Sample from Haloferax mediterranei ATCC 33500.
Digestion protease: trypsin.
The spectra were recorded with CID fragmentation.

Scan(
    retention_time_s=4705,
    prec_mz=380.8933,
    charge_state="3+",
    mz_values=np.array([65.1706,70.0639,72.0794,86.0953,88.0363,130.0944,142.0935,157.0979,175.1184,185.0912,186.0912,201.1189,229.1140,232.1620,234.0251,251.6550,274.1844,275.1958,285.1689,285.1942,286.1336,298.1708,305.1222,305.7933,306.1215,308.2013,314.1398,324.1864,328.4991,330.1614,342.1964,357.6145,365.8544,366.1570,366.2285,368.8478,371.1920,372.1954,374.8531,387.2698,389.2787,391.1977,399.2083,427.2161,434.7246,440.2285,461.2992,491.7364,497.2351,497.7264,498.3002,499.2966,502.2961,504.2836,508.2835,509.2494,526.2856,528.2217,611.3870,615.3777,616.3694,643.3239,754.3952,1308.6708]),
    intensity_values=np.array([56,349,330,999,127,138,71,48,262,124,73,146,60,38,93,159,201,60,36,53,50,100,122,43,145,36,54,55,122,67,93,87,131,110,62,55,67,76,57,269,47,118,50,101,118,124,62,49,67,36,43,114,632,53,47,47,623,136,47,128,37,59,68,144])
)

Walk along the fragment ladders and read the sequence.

The neutral mass calculated from the precursor m/z 380.8933 and charge 3+ is 1139.658 Da.

Series: y; read from: C-terminus; start: water plus a proton (19.018):
y1 175.1184: +156.1006 = R
y2 274.1844: +99.0660 = V
y3 387.2698: +113.0854 = L/I
y4 502.2961: +115.0263 = D
y5 615.3777: +113.0816 = L/I
From the last y ion up to MH+: 525.29 = a gap (residues unknown)

b series, read from the N-terminus, beginning at a proton (1.007):
b? 298.1708: +297.1635 = a gap (residues unknown)
b? 427.2161: +129.0453 = E
b? 526.2856: +99.0695 = V
b? 754.3952: +228.1096 = a mass that would fit D + L/I, or E + V, or M + P
Taking water and the last b ion from MH+ leaves 368.26 = a gap (residues unknown)

So far the sequence reads [297.1635]EVLDLVR, with masses in place of the unread parts. Each L may be isoleucine.

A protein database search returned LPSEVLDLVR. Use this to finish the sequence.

- LPS: calculated 297.169, observed 297.1635
Peptide mass: 1139.655 Da (calculated).

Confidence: 99%
What each peak is: 70.0639 is P immonium, 72.0794 is V immonium, 86.0953 is L/I immonium, 157.0979 is internal-PS-CO, 175.1184 is y1, 185.0912 is internal-PS, 251.6550 is y4++, 274.1844 is y2, 298.1708 is b3, 387.2698 is y3, 427.2161 is b4, 502.2961 is y4, 526.2856 is b5, 615.3777 is y5, 754.3952 is b7